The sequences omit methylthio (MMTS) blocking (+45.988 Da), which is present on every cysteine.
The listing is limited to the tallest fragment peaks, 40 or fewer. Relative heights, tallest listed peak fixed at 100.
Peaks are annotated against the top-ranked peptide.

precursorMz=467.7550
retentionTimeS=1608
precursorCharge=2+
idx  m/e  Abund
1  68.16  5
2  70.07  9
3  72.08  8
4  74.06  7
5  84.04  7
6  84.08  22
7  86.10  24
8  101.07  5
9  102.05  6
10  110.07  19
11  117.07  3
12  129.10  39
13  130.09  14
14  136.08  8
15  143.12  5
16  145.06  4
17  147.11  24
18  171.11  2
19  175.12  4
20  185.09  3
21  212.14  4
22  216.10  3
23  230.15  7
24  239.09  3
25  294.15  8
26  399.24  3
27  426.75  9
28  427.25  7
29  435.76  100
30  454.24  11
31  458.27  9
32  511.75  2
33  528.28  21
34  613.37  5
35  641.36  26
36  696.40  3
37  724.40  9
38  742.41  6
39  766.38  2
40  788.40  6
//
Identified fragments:
- prec-CH4SO++, 435.76
- y_1-H2O+, 129.10
- b_5+, 641.36
- L/I immonium, 86.10
- y_1+, 147.11
- K-NH3 immonium, 84.08
- b_4+, 528.28
- y_1-NH3+, 130.09
- b_6-CH4SO+, 724.40
- y_2+, 294.15
- y_2-CH4SO+, 230.15
- E-H2O immonium, 84.04
- b_6+, 788.40
- E immonium, 102.05
- a_5+, 613.37
- b_3+, 399.24
Assignment: RLEEIM(+15.99)K, 0.80 or RIEEIM(+15.99)K, 0.15
The I/L forms fit the peaks equally well.
Measured neutral mass: 933.495 Da

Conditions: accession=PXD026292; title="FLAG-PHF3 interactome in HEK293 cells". Sample source (organism): Homo sapiens. Sample details: strain: HEK293T; material: cells (anti-FLAG immunoprecipitate); treatment: empty vector control; time: 48 h after transfection; extract: glycine eluate, trypsin digest. Peptides were produced with trypsin as the protease. Fragmentation: HCD; instrument: Q Exactive.